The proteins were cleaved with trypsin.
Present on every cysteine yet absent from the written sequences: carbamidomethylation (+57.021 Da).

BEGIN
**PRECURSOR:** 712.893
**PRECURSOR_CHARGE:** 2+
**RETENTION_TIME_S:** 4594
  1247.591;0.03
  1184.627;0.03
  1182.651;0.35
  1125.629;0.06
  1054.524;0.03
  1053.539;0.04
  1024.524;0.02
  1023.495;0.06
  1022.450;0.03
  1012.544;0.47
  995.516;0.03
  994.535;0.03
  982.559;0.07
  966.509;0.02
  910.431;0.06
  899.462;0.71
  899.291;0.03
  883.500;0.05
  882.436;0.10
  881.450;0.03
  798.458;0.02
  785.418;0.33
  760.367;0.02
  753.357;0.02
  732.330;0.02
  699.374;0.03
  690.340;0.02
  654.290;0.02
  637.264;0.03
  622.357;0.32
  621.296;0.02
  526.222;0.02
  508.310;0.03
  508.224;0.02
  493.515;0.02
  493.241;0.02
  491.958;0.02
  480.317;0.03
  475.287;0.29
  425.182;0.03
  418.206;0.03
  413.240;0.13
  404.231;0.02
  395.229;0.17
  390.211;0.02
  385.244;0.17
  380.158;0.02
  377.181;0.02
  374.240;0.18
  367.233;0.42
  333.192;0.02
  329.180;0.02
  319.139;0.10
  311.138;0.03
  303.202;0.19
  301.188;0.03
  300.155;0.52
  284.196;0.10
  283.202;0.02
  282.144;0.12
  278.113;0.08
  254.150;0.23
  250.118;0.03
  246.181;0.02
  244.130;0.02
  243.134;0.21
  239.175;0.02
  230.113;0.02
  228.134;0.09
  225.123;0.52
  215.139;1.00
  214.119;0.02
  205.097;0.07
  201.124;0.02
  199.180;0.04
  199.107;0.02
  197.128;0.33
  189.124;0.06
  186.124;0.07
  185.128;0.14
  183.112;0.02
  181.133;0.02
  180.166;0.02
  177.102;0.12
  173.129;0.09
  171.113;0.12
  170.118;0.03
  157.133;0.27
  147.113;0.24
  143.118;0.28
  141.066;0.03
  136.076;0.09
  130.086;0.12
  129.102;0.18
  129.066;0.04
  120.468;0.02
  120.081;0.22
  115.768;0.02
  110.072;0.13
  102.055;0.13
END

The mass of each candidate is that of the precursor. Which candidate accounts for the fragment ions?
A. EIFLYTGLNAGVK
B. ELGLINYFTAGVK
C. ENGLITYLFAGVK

Chosen: B (ELGLINYFTAGVK). b and y ions with a match: 7 for A, 14 for B and 4 for C.

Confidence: 99%
Fragment annotation: 102.055 (a1) | 120.081 (immonium F) | 129.066 (int(AG)) | 129.102 (y1-H2O) | 130.086 (y1-NH3) | 136.076 (immonium Y) | 143.118 (int(LG-CO)) | 147.113 (y1) | 171.113 (int(LG)) | 215.139 (a2) | 225.123 (b2-H2O) | 228.134 (int(IN)) | 230.113 (int(TAG)) | 243.134 (b2) | 246.181 (y2) | 250.118 (int(NY-CO)) | 278.113 (int(NY)) | 282.144 (b3-H2O) | 284.196 (int(LGL)) | 300.155 (b3) | 303.202 (y3) | 311.138 (int(YF)) | 329.180 (int(TAGV)) | 374.240 (y4) | 377.181 (int(FTAG)) | 385.244 (a4) | 395.229 (b4-H2O) | 413.240 (b4) | 425.182 (int(NYF)) | 475.287 (y5) | 508.310 (b5-H2O) | 622.357 (y6) | 785.418 (y7) | 881.450 (y8-H2O) | 882.436 (y8-NH3) | 899.462 (y8) | 994.535 (y9-H2O) | 995.516 (y9-NH3) | 1012.544 (y9) | 1125.629 (y10) | 1182.651 (y11)